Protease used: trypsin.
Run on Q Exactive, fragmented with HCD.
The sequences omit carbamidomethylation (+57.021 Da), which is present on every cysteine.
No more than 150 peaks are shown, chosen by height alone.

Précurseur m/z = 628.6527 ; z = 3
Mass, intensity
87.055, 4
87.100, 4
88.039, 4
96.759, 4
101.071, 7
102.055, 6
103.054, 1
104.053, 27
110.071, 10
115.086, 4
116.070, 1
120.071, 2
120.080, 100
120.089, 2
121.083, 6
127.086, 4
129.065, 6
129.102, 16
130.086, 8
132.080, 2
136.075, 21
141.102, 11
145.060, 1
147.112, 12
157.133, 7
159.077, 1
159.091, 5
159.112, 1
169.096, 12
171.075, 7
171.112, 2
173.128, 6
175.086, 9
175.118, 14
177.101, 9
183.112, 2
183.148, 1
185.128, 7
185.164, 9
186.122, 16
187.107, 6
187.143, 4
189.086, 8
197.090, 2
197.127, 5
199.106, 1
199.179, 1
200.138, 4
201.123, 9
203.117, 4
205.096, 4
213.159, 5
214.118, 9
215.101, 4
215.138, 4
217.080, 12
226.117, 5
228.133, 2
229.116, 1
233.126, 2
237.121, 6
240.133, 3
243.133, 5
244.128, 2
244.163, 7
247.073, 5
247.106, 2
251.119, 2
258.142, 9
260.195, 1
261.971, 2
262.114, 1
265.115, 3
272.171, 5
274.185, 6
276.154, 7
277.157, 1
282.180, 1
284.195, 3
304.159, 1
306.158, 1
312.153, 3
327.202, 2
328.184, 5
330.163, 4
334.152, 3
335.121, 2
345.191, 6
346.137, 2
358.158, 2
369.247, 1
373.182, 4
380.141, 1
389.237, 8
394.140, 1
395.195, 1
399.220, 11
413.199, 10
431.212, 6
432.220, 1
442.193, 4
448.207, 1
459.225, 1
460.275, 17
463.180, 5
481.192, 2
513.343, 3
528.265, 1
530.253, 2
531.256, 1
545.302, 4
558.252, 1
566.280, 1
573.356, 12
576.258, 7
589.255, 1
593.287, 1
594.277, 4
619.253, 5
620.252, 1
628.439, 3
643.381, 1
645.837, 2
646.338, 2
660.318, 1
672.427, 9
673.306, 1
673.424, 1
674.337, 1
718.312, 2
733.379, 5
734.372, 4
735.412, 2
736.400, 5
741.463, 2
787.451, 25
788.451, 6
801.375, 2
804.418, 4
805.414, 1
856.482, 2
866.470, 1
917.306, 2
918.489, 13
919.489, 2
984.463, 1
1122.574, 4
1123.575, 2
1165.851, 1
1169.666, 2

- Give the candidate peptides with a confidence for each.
  1. TDITYPAGFMDVIAIEK 0.99

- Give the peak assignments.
  120.080 imm F, 104.053 imm M, 787.451 y7, 136.075 imm Y, 460.275 y4, 129.102 y1-H2O, 918.489 y8, 147.112 y1, 217.080 b2, 169.096 internal PA, 573.356 y5, 141.102 internal PA-CO, 399.220 internal DVIA, 413.199 b4-H2O, 177.101 internal GF-CO, 185.164 internal VI-CO, 201.123 internal DI-CO, 672.427 y6, 258.142 y2-H2O, 389.237 y3, 130.086 y1-NH3, 189.086 a2, 101.071 internal AG-CO, 185.128 internal IA, 576.258 b5-H2O, 276.154 y2, 157.133 internal IA-CO, 102.055 imm E, 121.083 imm F 13C, 237.121 internal TY-CO, 431.212 b4, 129.065 internal AG, 187.107 internal DV-CO, 788.451 y7 13C, 226.117 internal PAG, 328.184 internal DVI, 197.127 internal IT-H2O, 213.159 internal VI, 247.073 internal MD, 619.253 internal PAGFMD, 243.133 internal IE, 215.138 internal IT, 88.039 imm D, 215.101 internal DV, 330.163 b3, 1122.574 y10, 594.277 b5, 373.182 internal PAGF, 187.143 internal IT-CO, 205.096 internal GF, 265.115 internal TY, 312.153 b3-H2O, 284.195 internal VIA, 645.837 y12++, 919.489 y8 13C, 646.338 y12++ 13C, 801.375 b8-H2O, 247.106 internal TY-H2O, 1123.575 y10 13C, 229.116 internal DI, 566.280 a5, 394.140 internal FMD, 459.225 internal MDVI, 620.252 internal PAGFMD 13C, 277.157 y2 13C

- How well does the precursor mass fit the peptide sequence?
  The mass error is -1.3 ppm, as the calculated m/z is 628.6535.

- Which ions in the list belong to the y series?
  y1, y2, y3, y4, y5, y6, y7, y8, y10 and y12.